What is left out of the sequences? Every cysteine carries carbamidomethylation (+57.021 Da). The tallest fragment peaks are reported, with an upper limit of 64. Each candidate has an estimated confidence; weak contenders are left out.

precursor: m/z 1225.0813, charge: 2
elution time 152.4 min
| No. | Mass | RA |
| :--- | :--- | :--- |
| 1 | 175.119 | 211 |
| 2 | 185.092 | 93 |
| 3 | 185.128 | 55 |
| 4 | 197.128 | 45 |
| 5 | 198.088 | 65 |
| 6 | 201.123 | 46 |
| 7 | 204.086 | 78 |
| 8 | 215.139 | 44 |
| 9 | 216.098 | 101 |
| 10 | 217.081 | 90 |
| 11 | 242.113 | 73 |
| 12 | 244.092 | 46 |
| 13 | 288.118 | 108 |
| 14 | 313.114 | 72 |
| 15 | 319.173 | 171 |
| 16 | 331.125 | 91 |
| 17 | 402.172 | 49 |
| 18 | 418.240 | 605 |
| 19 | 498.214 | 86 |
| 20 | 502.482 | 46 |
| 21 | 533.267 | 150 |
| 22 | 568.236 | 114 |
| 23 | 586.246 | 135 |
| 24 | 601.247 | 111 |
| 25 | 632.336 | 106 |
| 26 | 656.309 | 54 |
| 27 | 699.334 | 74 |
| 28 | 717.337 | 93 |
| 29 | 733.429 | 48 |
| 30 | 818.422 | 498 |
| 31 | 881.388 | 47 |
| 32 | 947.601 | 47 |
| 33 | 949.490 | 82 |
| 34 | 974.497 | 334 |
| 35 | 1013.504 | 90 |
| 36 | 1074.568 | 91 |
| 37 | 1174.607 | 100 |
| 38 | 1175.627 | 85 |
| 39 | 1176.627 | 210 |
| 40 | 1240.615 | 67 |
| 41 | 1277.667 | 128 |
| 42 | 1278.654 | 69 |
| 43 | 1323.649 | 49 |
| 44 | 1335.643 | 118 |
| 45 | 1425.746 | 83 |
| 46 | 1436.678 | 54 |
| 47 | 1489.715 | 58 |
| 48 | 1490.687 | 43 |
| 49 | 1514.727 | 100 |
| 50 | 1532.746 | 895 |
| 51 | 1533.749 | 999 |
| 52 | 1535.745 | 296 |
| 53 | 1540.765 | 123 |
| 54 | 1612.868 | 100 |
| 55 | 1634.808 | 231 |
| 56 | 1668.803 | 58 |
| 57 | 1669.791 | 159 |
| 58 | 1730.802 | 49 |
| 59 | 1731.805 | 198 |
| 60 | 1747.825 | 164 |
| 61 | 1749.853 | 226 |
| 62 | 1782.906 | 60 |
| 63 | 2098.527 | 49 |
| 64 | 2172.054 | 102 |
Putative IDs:
1) IASENWNTPTCTVGVWVDVGSR with an M+1 precursor, 90%
Molecular formula: C106H162N30O35S | Calculated monoisotopic mass: 2447.1540 Da | Explained intensity: 55% | Measured neutral mass: 2448.148 Da (M+1 peak) | Stretches of unproven order: I1-A2, S3-W6, N7-T8, P9-C11, T12-V13, G14-V15, G20-S21
Identified fragments: y1 = 175.119, b2 = 185.128, int ASE = 288.118, int SEN-H2O = 313.114, y3 = 319.173, int SEN = 331.125, y4 = 418.240, b5-NH3 = 498.214, y5 = 533.267, y6 = 632.336, y7 = 818.422, y9 = 974.497, y11 = 1174.607, y14-H2O = 1514.727, y14 = 1532.746, y14 M+1 = 1533.749, y16-NH3 = 1730.802, y16-NH3 M+1 = 1731.805, y16 = 1747.825

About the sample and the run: Sample: Schistosoma mansoni. The sample: material: male posterior third (back end); time: adult, 45 days after mouse infection; sex: male. Digestion protease: trypsin.